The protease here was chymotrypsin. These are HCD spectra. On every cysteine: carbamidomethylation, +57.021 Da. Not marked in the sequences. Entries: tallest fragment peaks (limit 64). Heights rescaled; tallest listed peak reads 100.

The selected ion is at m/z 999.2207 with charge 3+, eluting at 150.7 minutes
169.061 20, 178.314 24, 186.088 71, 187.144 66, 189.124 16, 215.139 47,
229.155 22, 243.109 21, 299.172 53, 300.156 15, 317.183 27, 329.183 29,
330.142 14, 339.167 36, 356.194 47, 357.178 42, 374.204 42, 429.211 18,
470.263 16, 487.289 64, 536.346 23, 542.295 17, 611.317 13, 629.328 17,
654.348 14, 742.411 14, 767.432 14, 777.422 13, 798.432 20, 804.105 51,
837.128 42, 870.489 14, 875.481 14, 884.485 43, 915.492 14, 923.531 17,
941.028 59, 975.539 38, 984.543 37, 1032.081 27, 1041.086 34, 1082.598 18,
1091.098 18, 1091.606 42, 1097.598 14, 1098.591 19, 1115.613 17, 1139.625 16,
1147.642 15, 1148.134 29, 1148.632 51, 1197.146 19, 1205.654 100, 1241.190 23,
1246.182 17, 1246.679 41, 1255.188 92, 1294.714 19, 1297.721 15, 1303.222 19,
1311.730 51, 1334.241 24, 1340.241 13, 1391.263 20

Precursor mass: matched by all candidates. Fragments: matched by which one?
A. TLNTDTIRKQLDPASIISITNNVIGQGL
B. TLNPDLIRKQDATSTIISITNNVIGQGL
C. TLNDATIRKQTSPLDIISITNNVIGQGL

Which one? B, TLNPDLIRKQDATSTIISITNNVIGQGL.

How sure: confident
Fragment ions: 186.088 [int. GQ]; 187.144 [a2]; 189.124 [y2]; 215.139 [b2]; 243.109 [int. GQG]; 299.172 [y3-H2O]; 300.156 [y3-NH3]; 317.183 [y3]; 329.183 [b3]; 330.142 [int. TNN]; 356.194 [y4-H2O]; 357.178 [y4-NH3]; 374.204 [y4]; 429.211 [int. TNNV]; 470.263 [y5-NH3]; 487.289 [y5]; 654.348 [b6]; 767.432 [b7]; 777.422 [b14++]; 875.481 [b16-H2O++]; 884.485 [b16++]; 915.492 [y9]; 923.531 [b8]; 941.028 [b17++]; 975.539 [b18-H2O++]; 984.543 [b18++]; 1032.081 [b19-H2O++]; 1041.086 [b19++]; 1082.598 [b20-H2O++]; 1091.606 [b20++]; 1097.598 [y11-H2O]; 1098.591 [y11-NH3]; 1115.613 [y11]; 1139.625 [b21-H2O++]; 1148.632 [b21++]; 1197.146 [b22-NH3++]; 1205.654 [b22++]; 1246.182 [b23-H2O++]; 1246.679 [b23-NH3++]; 1255.188 [b23++]; 1294.714 [b11]; 1303.222 [b24-NH3++]; 1311.730 [b24++]; 1334.241 [y25++]; 1340.241 [b25++]; 1391.263 [y26++]